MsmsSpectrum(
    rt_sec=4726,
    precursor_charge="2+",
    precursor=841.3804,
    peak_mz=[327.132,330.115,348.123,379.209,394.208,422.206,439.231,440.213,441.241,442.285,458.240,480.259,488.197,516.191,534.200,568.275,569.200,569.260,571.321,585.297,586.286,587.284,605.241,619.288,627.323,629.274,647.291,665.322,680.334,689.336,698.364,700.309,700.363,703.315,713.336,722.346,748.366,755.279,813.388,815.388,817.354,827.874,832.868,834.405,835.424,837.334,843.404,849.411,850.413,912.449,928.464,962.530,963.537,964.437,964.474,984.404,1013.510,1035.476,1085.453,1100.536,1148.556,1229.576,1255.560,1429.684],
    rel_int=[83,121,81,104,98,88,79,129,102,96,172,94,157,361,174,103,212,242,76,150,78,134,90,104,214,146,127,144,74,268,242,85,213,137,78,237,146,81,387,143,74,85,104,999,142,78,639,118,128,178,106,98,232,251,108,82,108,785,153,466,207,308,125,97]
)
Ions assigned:
b3-H2O: 330.115
b3: 348.123
internal-SWIA: 458.240
b4-H2O: 516.191
b4: 534.200
y6: 585.297
a5: 619.288
b5-H2O: 629.274
b5: 647.291
b6-H2O: 700.309
y7: 748.366
precursor-NH3++: 832.868
y8: 849.411
y8 13C: 850.413
y9: 964.437
y10: 1035.476
y11: 1148.556
Best candidate: EMSWIADTYASTIGH [secure, 99%]
Modified residues: none; Chemical formula: C74H108N18O25S; Monoisotopic mass: 1680.7454 Da; Precursor mass error: +0.5 ppm; Explained intensity: 28%; Bond coverage: 7 of 14; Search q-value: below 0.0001; Peptide ends: one end was not made by the enzyme

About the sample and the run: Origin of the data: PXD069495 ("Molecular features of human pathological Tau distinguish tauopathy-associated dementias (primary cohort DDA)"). The biological material was derived from Homo sapiens. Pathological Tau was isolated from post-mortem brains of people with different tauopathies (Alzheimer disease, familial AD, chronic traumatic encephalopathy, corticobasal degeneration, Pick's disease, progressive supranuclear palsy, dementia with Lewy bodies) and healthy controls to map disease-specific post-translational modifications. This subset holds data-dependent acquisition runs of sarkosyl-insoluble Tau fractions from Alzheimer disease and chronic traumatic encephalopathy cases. The digest was prepared with trypsin. Spectra from timsTOF Pro.